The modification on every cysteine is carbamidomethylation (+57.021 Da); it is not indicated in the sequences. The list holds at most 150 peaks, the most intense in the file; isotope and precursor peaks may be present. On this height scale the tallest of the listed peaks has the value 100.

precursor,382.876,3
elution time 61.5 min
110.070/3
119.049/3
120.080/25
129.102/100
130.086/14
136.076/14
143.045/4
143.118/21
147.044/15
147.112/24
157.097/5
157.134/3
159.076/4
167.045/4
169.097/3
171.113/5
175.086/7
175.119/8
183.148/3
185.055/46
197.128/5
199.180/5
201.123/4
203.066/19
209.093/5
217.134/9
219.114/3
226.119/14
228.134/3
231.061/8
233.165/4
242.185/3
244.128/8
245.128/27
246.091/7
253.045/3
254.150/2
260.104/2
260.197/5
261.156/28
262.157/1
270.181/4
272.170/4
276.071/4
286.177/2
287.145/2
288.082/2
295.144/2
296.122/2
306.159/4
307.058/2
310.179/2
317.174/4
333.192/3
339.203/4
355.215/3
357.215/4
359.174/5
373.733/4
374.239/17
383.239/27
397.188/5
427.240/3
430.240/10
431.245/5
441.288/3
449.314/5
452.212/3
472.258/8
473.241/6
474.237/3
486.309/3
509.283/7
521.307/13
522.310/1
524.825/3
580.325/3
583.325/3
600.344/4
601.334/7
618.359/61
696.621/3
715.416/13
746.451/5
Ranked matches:
- DDGLKPFLNK (0.99)
Elemental formula: C52H83N13O16
Calculated mass: 1145.6081 Da
Intensity explained: 47%
Bond coverage: 8 of 9
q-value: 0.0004
Source protein: Fatty acid-binding protein, muscle (g.19234, A0A1B6FBH7)
Position in protein: 31-40
Precursor neutral mass: 1145.606 Da
Residues the ladder does not order: none
Ion assignments: 120.080: Imm-F, 129.102: y1-H2O, 130.086: y1-NH3, 147.112: y1, 203.066: a2, 231.061: b2, 244.128: y2-NH3, 261.156: y2, 262.157: y2 iso1, 288.082: b3, 357.215: y3-NH3, 373.733: y6++, 374.239: y3, 472.258: PFLN internal, 486.309: LKPF internal, 521.307: y4, 522.310: y4 iso1, 601.334: y5-NH3, 618.359: y5, 746.451: y6

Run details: Sample details: organism: Cuerna striata; material: spermatostyles (pooled from several males); extract: SDS-PAGE gel slice, in-gel tryptic digest; fraction: gel slice 3. Proteolysis: trypsin. The instrument in this experiment was Orbitrap Fusion Lumos.